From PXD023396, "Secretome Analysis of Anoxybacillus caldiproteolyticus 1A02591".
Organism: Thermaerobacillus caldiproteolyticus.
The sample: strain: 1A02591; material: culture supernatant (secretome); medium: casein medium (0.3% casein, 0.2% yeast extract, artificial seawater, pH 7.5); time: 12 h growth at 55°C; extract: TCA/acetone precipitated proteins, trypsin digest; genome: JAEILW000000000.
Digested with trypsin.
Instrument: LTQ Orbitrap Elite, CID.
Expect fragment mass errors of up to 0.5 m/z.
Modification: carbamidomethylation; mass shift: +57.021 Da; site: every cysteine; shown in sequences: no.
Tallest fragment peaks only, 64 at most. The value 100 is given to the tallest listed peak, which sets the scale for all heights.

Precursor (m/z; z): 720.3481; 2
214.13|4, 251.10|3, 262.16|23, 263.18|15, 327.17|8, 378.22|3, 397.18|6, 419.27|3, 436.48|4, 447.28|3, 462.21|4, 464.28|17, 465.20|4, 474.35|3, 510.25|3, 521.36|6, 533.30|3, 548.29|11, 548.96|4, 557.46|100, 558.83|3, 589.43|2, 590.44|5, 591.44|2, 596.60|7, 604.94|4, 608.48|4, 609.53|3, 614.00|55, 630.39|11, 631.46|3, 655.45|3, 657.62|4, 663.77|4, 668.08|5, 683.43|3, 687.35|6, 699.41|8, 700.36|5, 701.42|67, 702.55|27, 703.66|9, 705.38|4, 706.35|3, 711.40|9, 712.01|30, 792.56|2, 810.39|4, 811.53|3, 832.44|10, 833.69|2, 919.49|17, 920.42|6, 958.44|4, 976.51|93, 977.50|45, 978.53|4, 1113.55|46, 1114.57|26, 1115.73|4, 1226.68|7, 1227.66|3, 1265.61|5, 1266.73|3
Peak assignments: [(462.21, "y4"), (533.30, "y5 +A"), (630.39, "y6 +P"), (832.44, "y8 +DS"), (919.49, "y9 +S"), (976.51, "y10 +G"), (1113.55, "y11 +H"), (557.46, "y11++"), (1226.68, "y12 +I"), (614.00, "y12++"), (214.13, "b2 +NV"), (327.17, "b3 +I"), (464.28, "b4 +H"), (521.36, "b5 +G"), (608.48, "b6 +S"), (810.39, "b8 +DS"), (978.53, "b10 +PA"), (1265.61, "b13 +SAE"), (699.41, "y7-H2O"), (958.44, "y10-H2O"), (548.29, "y11-H2O++"), (447.28, "b4-NH3"), (590.44, "b6-H2O"), (705.38, "b7-H2O"), (792.56, "b8-H2O"), (711.40, "parent-H2O++"), (465.20, "b4 isotope"), (631.46, "y6 isotope"), (811.53, "b8 isotope"), (920.42, "y9 isotope"), (977.50, "y10 isotope"), (1114.57, "y11 isotope"), (1227.66, "y12 isotope"), (1266.73, "b13 isotope")]
Proposed peptide: NVIHGSDSPASAER 0.99
Modifications: none; Formula: C58H94N20O23; Mass error: +1.1 ppm; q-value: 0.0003; Source protein: Nucleoside diphosphate kinase (ndk, A0A7V9Z6Q1); Protein positions: 112-125; Order not fixed by the main ion series: N1-V2, D7-S8, S11-E13